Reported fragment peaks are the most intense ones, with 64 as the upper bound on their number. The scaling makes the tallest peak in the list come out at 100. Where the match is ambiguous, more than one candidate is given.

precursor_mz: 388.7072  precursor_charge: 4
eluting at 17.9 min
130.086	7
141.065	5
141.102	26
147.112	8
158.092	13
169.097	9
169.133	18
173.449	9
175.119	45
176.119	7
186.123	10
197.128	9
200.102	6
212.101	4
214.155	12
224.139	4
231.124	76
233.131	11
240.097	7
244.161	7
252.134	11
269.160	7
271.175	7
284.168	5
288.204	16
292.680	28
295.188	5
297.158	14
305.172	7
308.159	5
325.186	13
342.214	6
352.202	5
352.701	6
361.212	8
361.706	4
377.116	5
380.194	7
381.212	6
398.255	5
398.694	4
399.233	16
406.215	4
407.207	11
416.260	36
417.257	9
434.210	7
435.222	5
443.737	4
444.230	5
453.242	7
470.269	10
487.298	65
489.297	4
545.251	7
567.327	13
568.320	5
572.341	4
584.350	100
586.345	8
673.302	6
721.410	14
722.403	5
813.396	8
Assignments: 584.350 -> y5+, 487.298 -> y4+, 175.119 -> y1+, 416.260 -> y3+, 292.680 -> y5++, 141.102 -> internal PA-CO, 288.204 -> y2+, 399.233 -> y3-NH3+, 297.158 -> internal PAQ, 721.410 -> y6+, 158.092 -> y1-NH3+, 567.327 -> y5-NH3+, 325.186 -> b3-CH4SO+, 233.131 -> a2+, 470.269 -> y4-NH3+, 186.123 -> internal GK, 169.097 -> internal PA, 197.128 -> b2-CH4SO+, 813.396 -> b7-H2O+, 361.212 -> y6++, 271.175 -> y2-NH3+, 453.242 -> b4-CH4SO+, 200.102 -> internal AQ, 284.168 -> y5-NH3++
ID: M[Oxidation]LQQEGKHPAQLR - confident, 99%
Modified residues: oxidation on M1; Calculated monoisotopic mass: 1550.7987 Da; Precursor error: +0.6 ppm; Share of listed intensity explained: 60%; Cleavages seen: 6 of 12; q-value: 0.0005; Protein: Pyrroline-5-carboxylate reductase 3 (Pycr3, Q9DCC4); Measured neutral mass: 1550.800 Da; Stretches of unproven order: M1-K7

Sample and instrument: The sample was obtained from Mus musculus. The study tests whether a peripheral nerve crush injury triggers dystonia-like movement in mice carrying the DYT-TOR1A knock-in mutation, compared with wild-type mice. Cortex, striatum and cerebellum from injured and naive animals were profiled by proteomics as part of a multi-omic analysis. Experimental condition: material: cerebral cortex; treatment: naive (no nerve injury); fraction: 5. enzyme=trypsin. Mass spectrometer Orbitrap Fusion, fragmentation HCD.